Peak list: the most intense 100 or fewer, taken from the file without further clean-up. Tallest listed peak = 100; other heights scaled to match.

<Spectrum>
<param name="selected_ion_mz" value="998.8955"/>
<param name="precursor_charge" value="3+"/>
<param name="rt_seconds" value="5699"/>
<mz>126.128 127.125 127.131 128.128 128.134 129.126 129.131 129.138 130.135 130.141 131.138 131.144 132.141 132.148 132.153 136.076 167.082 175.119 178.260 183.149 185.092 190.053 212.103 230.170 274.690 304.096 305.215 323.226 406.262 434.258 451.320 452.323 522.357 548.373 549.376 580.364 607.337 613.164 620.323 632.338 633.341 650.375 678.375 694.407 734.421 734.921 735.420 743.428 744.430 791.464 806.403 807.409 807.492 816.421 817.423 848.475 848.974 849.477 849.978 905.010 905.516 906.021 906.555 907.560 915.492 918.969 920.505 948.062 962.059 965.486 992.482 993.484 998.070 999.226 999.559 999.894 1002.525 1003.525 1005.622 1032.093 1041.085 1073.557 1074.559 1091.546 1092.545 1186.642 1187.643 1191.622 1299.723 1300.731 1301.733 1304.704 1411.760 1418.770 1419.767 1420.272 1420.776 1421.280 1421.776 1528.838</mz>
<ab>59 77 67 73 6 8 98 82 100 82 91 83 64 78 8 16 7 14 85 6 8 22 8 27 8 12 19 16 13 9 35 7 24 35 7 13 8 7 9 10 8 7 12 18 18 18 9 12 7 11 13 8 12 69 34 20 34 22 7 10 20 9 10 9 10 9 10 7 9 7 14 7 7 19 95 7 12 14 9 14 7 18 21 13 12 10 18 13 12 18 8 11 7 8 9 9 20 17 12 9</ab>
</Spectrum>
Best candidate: [TMTpro]-TSNALEK[TMTpro]DLDLLASVPSPSSVSR (99%)
PTMs: a TMTpro tag on the N-terminus and a TMTpro tag on K7
Precursor mass error: +3.9 ppm
Share of listed intensity explained: 65%
Cleavages seen: 14 of 22
Protein match: Stromal membrane-associated protein 2 (Smap2, Q7TN29)
Observed mass: 2993.665 Da
Assignments:
reporter	126.128
reporter	127.125
reporter	127.131
reporter	128.128
reporter	128.134
reporter	129.126
reporter	129.131
reporter	129.138
reporter	130.135
reporter	130.141
reporter	131.138
reporter	131.144
reporter	132.141
reporter	132.148
reporter	132.153
y1	175.119
intact tag	305.215
b1	406.262
b3	607.337
y6	632.338
y6 M+1	633.341
y13²⁺	650.375
b4	678.375
b8²⁺	734.421
b8²⁺ M+1	734.921
b8²⁺ M+2	735.420
b5	791.464
y8	816.421
y8 M+1	817.423
b10²⁺	848.475
b10²⁺ M+1	848.974
b10²⁺ M+2	849.477
b10²⁺ M+3	849.978
b11²⁺	905.010
b11²⁺ M+1	905.516
b11²⁺ M+2	906.021
y9	915.492
b6	920.505
y10	1002.525
y10 M+1	1003.525
b14-NH3²⁺	1032.093
y11	1073.557
y11 M+1	1074.559
y12	1186.642
y13	1299.723
y13 M+1	1300.731
y13 M+2	1301.733

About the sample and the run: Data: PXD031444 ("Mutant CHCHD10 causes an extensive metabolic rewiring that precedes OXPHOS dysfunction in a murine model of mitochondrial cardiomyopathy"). The sample is from Mus musculus. The sample: material: heart. The sample was digested using trypsin. Fragmentation was carried out by HCD, with Orbitrap Fusion Lumos as the instrument.